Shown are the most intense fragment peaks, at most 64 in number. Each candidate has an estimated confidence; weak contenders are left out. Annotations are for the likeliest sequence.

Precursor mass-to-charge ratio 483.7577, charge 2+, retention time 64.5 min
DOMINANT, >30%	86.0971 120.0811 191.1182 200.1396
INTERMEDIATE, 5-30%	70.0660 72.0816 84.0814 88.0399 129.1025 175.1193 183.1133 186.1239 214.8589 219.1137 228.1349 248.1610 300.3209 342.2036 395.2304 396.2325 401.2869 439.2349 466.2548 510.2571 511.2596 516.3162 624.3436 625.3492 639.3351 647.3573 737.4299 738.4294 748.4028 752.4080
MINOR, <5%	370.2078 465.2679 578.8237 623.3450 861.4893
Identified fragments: 175.1193 is y1, 401.2869 is y3, 516.3162 is y4, 647.3573 is y5, 748.4028 is y6, 219.1137 is b2, 439.2349 is y7-H2O^2+, 191.1182 is a2, 342.2036 is int. DIL, 86.0971 is L/I immonium, 88.0399 is D immonium, 120.0811 is F immonium
Rank 1: AFTMDILR
Conf.: near certain, 99%
Other candidates: none found
Calculated mass: 965.5004 Da
Mass error: +0.4 ppm
Intensity explained: 45%
Measured neutral mass: 965.501 Da

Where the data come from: Material from Mus musculus was analysed. Cleaved with trypsin. Spectra were recorded on Q Exactive HF-X using HCD fragmentation.